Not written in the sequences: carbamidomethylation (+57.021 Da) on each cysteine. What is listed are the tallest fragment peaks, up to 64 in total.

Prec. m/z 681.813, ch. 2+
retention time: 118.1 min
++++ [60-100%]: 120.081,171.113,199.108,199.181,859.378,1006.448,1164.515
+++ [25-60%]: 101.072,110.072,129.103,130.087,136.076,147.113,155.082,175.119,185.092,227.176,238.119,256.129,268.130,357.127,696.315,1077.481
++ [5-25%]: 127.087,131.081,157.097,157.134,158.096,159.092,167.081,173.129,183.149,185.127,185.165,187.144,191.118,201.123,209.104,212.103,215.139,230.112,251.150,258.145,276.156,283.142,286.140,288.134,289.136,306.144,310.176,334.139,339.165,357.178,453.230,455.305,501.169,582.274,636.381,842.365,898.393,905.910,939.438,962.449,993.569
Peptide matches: {"TPSAFYNEFMR": "secure, 99%"}
Molecular formula: C62H87N15O18S; Matched intensity: 55%; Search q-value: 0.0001; Organism: Caenorhabditis elegans; Measured neutral mass: 1361.611 Da
Fragment assignments: y9 at 1164.515, F immonium at 120.081, a2 at 171.113, y6 at 859.378, y7 at 1006.448, b2 at 199.108, Y immonium at 136.076, y8 at 1077.481, PSA internal at 256.129, y1 at 175.119, y5 at 696.315, PSA-H2O internal at 238.119, b3-H2O at 268.130, PS internal at 185.092, PS-CO internal at 157.097, SAF internal at 306.144, b3 at 286.140, y2-NH3 at 289.136, y3 at 453.230, b4-H2O at 339.165, PS-H2O internal at 167.081, y4 at 582.274, SAF-H2O internal at 288.134, b4 at 357.178, a3 at 258.145

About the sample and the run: The study's record names Caenorhabditis elegans and Homo sapiens. Protease used: trypsin. Instrument: Q Exactive HF; fragmentation: HCD.